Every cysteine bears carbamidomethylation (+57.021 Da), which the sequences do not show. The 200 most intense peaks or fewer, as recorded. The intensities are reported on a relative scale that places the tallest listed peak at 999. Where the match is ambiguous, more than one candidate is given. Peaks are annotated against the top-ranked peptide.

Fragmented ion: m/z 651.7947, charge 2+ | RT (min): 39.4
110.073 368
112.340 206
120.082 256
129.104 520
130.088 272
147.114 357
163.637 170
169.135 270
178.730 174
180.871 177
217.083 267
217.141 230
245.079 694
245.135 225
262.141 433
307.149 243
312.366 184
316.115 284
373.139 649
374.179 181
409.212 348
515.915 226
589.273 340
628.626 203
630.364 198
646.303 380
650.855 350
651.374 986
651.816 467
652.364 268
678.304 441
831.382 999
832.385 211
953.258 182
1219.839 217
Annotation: y1 (147.114); y2 (307.149); y6 (589.273); y7 (646.303); y10 (831.382); b2 (245.079); b3 (316.115); b4 (373.139); y1-H2O (129.104); y1-NH3 (130.088); a2 (217.083); y10 13C (832.385)
Best hit: DEAGVGGAGPGGACK
ID confidence: high, 99%
Formula: C51H83N17O21S
Monoisotopic mass: 1301.5670 Da
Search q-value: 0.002
Observed mass: 1301.575 Da
Specificity: one end was not made by the enzyme

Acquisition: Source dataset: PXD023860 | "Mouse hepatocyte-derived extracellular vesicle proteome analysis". The sample under study is from Mus musculus. The peptides come from proteins digested with trypsin. Spectra from Q Exactive.